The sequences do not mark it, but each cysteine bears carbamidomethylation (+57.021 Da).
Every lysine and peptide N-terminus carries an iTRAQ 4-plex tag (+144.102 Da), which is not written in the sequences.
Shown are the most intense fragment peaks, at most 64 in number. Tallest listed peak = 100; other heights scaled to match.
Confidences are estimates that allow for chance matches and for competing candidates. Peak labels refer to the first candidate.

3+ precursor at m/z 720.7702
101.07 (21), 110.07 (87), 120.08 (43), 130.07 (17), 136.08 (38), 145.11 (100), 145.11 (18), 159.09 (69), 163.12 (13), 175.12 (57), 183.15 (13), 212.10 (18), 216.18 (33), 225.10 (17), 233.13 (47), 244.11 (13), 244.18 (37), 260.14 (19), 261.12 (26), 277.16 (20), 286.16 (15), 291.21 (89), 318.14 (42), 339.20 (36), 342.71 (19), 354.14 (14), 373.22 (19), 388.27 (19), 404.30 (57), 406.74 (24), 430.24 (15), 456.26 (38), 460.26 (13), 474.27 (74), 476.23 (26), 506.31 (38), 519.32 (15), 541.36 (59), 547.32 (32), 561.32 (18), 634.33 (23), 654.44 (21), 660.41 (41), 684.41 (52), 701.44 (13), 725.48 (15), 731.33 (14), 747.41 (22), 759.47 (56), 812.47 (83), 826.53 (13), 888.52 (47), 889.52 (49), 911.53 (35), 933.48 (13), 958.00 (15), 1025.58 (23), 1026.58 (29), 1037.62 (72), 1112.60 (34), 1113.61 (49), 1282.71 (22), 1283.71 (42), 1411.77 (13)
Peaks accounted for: 291.21 is y1, 404.30 is y2, 541.36 is y3, 654.44 is y4, 725.48 is y5, 826.53 is y6, 1037.62 is y8, 519.32 is y8++, 260.14 is b1, 373.22 is b2, 474.27 is b3, 684.41 is b5, 812.47 is b6, 911.53 is b7, 456.26 is b3-H2O, 339.20 is int(PLQ), 634.33 is int(PNTALH), 101.07 is Imm-Q, 110.07 is Imm-H, 145.11 is intact tag
Putative IDs:
1) DITPLQVVLPNTALHLK | 99%
PTMs: only the fixed ones
Theoretical neutral mass: 2159.2922 Da
Error: -1.6 ppm
Matched intensity: 43%
Cleavages seen: 13 of 16
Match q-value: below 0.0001
Source protein: Major vault protein (Mvp, Q9EQK5)
Residues: 108-124
Protein's organism: Mus musculus
Measured neutral mass: 2159.289 Da

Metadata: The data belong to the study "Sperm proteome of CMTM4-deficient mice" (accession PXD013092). The sample under study is from Mus musculus. The sample: material: sperm; itraq mix: Cmtm4 knockout and wild type. The peptides come from proteins digested with trypsin. Instrument of acquisition: Q Exactive.